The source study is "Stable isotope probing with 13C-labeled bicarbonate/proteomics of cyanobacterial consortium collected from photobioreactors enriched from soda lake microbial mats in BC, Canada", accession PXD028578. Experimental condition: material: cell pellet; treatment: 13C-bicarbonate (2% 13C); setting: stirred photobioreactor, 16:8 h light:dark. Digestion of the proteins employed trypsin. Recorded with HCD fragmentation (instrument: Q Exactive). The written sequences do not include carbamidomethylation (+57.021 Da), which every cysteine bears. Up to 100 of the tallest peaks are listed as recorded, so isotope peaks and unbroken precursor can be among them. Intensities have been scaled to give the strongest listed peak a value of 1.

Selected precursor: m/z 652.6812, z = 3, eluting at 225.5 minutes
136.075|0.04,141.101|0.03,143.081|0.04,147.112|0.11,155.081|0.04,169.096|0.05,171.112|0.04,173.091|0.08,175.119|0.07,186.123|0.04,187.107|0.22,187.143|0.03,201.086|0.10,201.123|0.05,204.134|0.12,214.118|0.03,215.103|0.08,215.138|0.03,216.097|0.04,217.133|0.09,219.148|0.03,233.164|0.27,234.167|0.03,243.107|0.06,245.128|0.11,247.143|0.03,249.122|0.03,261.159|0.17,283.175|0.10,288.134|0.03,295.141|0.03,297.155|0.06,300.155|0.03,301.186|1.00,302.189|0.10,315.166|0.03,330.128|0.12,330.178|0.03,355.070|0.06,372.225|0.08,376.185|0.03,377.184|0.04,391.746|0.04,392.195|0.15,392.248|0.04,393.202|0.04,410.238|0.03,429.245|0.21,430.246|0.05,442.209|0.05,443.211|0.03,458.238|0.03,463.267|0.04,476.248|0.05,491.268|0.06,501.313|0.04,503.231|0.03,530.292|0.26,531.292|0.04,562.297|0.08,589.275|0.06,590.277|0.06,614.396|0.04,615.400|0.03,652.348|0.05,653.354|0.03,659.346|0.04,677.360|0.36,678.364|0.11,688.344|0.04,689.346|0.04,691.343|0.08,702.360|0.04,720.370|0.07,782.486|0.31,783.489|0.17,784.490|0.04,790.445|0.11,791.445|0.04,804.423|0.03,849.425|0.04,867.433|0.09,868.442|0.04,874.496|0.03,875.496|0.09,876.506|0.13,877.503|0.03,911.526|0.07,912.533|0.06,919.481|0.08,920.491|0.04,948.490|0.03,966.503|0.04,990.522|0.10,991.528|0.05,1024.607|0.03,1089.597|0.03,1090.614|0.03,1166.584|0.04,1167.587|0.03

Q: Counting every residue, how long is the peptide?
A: Residue count: 18.

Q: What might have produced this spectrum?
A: FLSQPFFVAEIFTGAPGK (prob. 99%)

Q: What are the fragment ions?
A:
  141.101 int(AP-CO)
  147.112 y(1)
  155.081 int(PG)
  169.096 int(AP)
  171.112 int(VA)
  173.091 int(AE-CO)
  186.123 y(2)-H2O
  187.107 y(2)-NH3
  201.086 int(AE)
  201.123 int(LS)
  204.134 y(2)
  216.097 int(SQ)
  217.133 int(PF-CO)
  219.148 int(FV-CO)
  233.164 a(2)
  234.167 a(2) 13C
  245.128 int(PF)
  247.143 int(FV)
  249.122 int(FT)
  261.159 b(2)
  283.175 y(3)-H2O
  295.141 int(FF)
  300.155 int(VAE)
  301.186 y(3)
  302.189 y(3) 13C
  330.178 b(3)-H2O
  372.225 y(4)
  377.184 int(FTGA)
  392.195 int(PFF)
  393.202 int(PFF) 13C
  429.245 y(5)
  430.246 y(5) 13C
  458.238 b(4)-H2O
  476.248 b(4)
  491.268 int(PFFV)
  530.292 y(6)
  531.292 y(6) 13C
  562.297 int(PFFVA)
  659.346 y(7)-H2O
  677.360 y(7)
  678.364 y(7) 13C
  691.343 int(PFFVAE)
  702.360 b(6)-H2O
  720.370 b(6)
  790.445 y(8)
  791.445 y(8) 13C
  849.425 b(7)-H2O
  867.433 b(7)
  868.442 b(7) 13C
  919.481 y(9)
  920.491 y(9) 13C
  948.490 b(8)-H2O
  966.503 b(8)
  990.522 y(10)
  991.528 y(10) 13C
  1089.597 y(11)
  1166.584 b(10)
  1167.587 b(10) 13C
Apparently also in the isolation window: DVDLFVNQIEPALNVIR (3+, m/z 652.36): y(1) 175.119, b(2) 215.103, b(3) 330.128, b(4) 443.211, y(4) 501.313, b(5) 590.277, y(5) 614.396, b(6) 689.346, y(7) 782.486, y(8) 911.526, y(9) 1024.607